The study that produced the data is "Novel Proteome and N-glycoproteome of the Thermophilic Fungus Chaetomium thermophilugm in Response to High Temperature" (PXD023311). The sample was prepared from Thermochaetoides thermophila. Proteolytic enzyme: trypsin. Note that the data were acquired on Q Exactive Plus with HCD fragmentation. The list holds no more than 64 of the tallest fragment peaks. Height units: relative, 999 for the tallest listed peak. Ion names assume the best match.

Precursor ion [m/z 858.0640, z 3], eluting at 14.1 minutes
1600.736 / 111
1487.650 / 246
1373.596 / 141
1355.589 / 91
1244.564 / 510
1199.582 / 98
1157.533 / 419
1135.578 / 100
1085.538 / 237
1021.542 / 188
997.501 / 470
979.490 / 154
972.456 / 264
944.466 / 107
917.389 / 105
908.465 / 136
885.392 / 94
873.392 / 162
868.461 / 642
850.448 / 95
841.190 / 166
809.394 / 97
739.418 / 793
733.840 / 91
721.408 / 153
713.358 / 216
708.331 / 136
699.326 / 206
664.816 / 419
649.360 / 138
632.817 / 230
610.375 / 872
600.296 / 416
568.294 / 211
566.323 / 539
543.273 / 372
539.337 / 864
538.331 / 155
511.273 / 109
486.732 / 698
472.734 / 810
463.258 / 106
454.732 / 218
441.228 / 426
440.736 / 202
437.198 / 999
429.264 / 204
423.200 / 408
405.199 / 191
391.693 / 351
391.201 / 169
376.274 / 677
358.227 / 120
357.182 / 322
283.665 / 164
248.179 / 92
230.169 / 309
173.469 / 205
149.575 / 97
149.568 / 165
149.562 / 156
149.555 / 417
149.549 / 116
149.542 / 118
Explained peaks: 376.274 is y1, 539.337 is y2, 610.375 is y3, 739.418 is y4, 868.461 is y5, 997.501 is y6, 1157.533 is y7, 1244.564 is y8, 1373.596 is y9, 1487.650 is y10, 1600.736 is y11, 358.227 is b1, 429.264 is b2, 566.323 is b3, 283.665 is b3 2+, 713.358 is b4, 357.182 is b4 2+, 873.392 is b5, 437.198 is b5 2+, 972.456 is b6, 486.732 is b6 2+, 1085.538 is b7, 543.273 is b7 2+, 1199.582 is b8, 600.296 is b8 2+, 664.816 is b9 2+, 708.331 is b10 2+, 917.389 is b13 2+, 721.408 is y4-H2O, 850.448 is y5-H2O, 979.490 is y6-H2O, 1355.589 is y9-H2O, 649.360 is b4-CH4SO, 809.394 is b5-CH4SO, 1021.542 is b7-CH4SO, 1135.578 is b8-CH4SO, 699.326 is b10-H2O 2+, 538.331 is a3, 944.466 is a6, 230.169 is intact tag
Likeliest peptide: (+229.16)-QAHM(+15.99)C(+57.02)VLNESC(+57.02)EEEAYK(+229.16), 99%
Chemical formula: C101[13C]8H172N26[15N]2O37S3 | Precursor error: -4.2 ppm | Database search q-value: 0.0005 | Protein: 40S ribosomal protein S12 (CTHT_0070080, G0SHH9) | Residues: 58-74 | Neutral mass: 2571.170 Da | Order not shown by the fragments: none